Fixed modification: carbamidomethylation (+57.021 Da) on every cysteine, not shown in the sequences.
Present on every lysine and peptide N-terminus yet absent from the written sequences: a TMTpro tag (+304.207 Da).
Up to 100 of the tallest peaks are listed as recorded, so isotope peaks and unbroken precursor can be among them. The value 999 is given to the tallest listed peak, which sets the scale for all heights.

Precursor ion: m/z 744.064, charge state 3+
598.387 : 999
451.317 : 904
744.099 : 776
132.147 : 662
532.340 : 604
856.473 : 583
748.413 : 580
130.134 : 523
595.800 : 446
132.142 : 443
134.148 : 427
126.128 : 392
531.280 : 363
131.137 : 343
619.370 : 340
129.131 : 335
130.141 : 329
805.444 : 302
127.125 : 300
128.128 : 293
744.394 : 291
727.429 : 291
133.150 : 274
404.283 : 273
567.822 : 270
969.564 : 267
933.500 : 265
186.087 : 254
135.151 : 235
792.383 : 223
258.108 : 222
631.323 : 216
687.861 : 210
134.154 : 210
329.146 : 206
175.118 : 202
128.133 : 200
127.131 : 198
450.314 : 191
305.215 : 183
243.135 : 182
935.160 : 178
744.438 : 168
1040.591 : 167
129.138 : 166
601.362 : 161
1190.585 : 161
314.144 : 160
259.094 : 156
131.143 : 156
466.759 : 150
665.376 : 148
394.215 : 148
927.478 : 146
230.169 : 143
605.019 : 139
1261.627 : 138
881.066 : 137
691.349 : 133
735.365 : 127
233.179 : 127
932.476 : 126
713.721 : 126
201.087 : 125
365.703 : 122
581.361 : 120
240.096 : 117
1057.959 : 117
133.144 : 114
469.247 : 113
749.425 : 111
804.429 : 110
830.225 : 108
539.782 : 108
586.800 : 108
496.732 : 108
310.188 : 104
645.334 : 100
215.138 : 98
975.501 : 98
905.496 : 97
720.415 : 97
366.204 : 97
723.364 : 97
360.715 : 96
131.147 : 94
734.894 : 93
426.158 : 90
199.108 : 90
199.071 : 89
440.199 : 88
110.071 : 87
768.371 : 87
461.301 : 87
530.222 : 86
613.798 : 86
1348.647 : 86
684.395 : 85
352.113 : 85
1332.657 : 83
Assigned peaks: y1 = 451.32, y2 = 598.39, y3 = 727.43, y4 = 856.47, y5 = 969.56, y6 = 1040.59, b1 = 404.28, b2 = 532.34, b3 = 619.37, b4 = 748.41, b5 = 805.44, b6 = 933.50, b8 = 1190.59, b9 = 1261.63, y2-NH3 = 581.36, b3-H2O = 601.36, a4 = 720.42, a6 = 905.50, int. GQQ = 314.14, int. QEA = 329.15, cleaved tag = 305.22, tag reporter = 126.13, tag reporter = 127.13, tag reporter = 127.13, tag reporter = 128.13, tag reporter = 128.13, tag reporter = 129.13, tag reporter = 129.14, tag reporter = 130.13, tag reporter = 130.14, tag reporter = 131.14, tag reporter = 131.14, tag reporter = 131.15, tag reporter = 132.14, tag reporter = 132.15, tag reporter = 133.14, tag reporter = 133.15, tag reporter = 134.15, tag reporter = 134.15, tag reporter = 135.15
Call: VQSEGQQEALEEFK
P(correct): 99%
Modifications: only the fixed ones
Monoisotopic mass: 2229.1774 Da
Intensity explained: 58%
Protein's organism: Homo sapiens
Measured neutral mass: 2229.170 Da
Order not shown by the fragments: Q7-E8

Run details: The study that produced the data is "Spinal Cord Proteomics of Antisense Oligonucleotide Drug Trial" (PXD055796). Sample from Homo sapiens. Digestion protease: trypsin. Spectra were recorded on Orbitrap Astral using HCD fragmentation.